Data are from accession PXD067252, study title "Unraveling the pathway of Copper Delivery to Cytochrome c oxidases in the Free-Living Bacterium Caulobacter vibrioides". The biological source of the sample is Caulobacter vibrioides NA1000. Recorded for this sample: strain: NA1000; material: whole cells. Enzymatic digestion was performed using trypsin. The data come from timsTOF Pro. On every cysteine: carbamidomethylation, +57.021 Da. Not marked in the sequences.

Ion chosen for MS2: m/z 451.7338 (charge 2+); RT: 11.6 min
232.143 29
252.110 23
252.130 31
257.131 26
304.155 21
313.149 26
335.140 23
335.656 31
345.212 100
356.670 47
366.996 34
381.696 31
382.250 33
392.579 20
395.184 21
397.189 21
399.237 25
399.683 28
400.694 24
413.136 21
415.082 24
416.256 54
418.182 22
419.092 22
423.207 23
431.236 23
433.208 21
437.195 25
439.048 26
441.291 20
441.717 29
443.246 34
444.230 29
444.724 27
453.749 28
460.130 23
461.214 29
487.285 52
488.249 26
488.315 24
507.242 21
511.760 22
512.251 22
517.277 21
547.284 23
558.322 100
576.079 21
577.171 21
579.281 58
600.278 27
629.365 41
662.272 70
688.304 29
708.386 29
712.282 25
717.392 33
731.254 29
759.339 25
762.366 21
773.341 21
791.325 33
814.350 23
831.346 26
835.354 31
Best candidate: ADSAAAAPTK (confident, 99%)
Mods: none
Monoisotopic mass: 901.4505 Da
Precursor error: +2.8 ppm
Bonds covered: 4 of 9
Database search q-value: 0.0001
Observed mass: 901.453 Da
Assigned peaks: 345.212: y3 | 487.285: y5 | 558.322: y6 | 629.365: y7